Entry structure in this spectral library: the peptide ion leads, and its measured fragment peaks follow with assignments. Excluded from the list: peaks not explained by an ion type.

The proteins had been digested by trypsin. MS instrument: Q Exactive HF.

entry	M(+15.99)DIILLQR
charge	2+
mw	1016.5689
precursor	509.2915
idx;ProductMz;rel. int.;label
1;175.12;27;y1
2;199.18;9;II-CO internal
3;227.17;3;II internal
4;263.07;49;b2
5;303.18;3;y2
6;312.15;15;b3-CH4SO
7;376.15;48;b3
8;416.26;28;y3
9;477.29;6;p-CH4SO++
10;529.34;67;y4
11;642.43;100;y5
12;755.51;24;y6
13;870.55;10;y7
Certainty: 99%

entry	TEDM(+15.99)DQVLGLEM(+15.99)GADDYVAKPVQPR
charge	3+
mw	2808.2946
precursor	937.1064
idx;ProductMz;rel. int.;label
1;175.12;3;y1
2;203.10;7;a2
3;263.07;3;DM(+15.99) internal
4;272.17;16;y2
5;346.12;12;b3
6;596.35;100;y5
7;608.19;7;b5
8;724.44;9;y6
9;781.88;4;y14++
10;795.48;25;y7
11;835.31;14;b7
12;846.40;7;y15++
13;894.54;3;y8
14;899.46;24;y17-CH4SO++
15;902.94;3;y16++
16;931.45;76;y17++
17;988.00;43;y18++
18;1037.53;9;y19++
19;1057.61;7;y9
Certainty: 99%